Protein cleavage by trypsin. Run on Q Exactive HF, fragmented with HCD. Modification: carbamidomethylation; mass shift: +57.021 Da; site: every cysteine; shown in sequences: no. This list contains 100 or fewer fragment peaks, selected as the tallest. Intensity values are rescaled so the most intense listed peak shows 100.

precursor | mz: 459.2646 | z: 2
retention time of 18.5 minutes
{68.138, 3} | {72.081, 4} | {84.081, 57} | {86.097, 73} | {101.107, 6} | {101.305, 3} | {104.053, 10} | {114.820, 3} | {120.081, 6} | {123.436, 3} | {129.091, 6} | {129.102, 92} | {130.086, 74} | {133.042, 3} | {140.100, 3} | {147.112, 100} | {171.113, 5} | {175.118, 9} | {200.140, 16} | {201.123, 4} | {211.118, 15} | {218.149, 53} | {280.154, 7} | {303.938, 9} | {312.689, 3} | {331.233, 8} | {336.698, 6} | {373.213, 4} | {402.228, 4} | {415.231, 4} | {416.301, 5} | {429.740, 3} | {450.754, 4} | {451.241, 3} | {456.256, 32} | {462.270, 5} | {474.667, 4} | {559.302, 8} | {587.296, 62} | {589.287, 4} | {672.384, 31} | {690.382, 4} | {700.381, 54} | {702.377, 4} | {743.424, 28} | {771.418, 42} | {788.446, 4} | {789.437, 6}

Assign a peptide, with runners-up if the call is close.
ARVEMLAK (99%)

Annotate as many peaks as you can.
72.081 → immonium V
84.081 → immonium K-NH3
86.097 → immonium L/I
101.107 → immonium K
104.053 → immonium M
129.102 → y1-H2O+
130.086 → y1-NH3+
147.112 → y1+
200.140 → y2-H2O+
201.123 → y2-NH3+
211.118 → b2-NH3+
218.149 → y2+
331.233 → y3+
415.231 → y7-NH3++
450.754 → precursor-NH3++
456.256 → b4+
462.270 → y4+
559.302 → a5+
587.296 → b5+
672.384 → a6+
690.382 → y6+
700.381 → b6+
743.424 → a7+
771.418 → b7+